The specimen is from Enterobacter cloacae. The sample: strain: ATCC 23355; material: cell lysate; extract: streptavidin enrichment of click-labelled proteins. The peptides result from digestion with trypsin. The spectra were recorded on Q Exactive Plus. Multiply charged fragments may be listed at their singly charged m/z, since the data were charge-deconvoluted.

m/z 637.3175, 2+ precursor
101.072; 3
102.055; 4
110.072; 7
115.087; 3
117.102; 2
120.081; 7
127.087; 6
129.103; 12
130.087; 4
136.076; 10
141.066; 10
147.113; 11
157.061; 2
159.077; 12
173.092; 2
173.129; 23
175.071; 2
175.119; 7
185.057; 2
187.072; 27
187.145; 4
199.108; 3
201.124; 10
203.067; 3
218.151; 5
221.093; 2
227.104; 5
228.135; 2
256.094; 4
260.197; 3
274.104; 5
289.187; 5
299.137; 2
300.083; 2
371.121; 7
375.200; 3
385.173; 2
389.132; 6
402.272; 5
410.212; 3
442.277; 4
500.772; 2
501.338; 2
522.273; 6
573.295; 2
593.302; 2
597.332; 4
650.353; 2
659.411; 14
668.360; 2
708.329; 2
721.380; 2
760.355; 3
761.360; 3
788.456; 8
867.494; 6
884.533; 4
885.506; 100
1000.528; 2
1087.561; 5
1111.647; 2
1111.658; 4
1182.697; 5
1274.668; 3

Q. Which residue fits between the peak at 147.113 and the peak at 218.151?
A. With a residue mass of 71.037, alanine (A) matches the gap of 71.038.

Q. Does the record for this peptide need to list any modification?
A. No modification to report.

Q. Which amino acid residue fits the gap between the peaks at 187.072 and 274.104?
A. It works out to 87.032, which fits serine (S) (residue mass 87.032).

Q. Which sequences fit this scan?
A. ADSDPEGTVLAAK [99%]

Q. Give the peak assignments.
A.
102.055,imm E
129.103,y1-H2O
130.087,y1-NH3
147.113,y1
159.077,a2
175.071,int(DS-CO)
185.057,int(DS-H2O)
187.072,b2
199.108,int(PE-CO)
201.124,y2-NH3
203.067,int(DS)
218.151,y2
227.104,int(PE)
256.094,b3-H2O
274.104,b3
289.187,y3
371.121,b4-H2O
385.173,int(PEGT)
389.132,b4
402.272,y4
500.772,y10^2
501.338,y5
659.411,y7
788.456,y8
867.494,y9-H2O
885.506,y9
1000.528,y10
1087.561,y11

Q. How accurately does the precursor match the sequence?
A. The calculated m/z is 637.3172, so the error is +0.5 ppm.

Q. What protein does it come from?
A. Urocanate hydratase (hutU, A0A7H8UK53), residues 287 to 299.

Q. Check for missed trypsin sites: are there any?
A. No missed cleavages.

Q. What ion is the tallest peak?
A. Assignment for m/z 885.506: y9, i.e. the last 9 residues (PEGTVLAAK), charge 1+.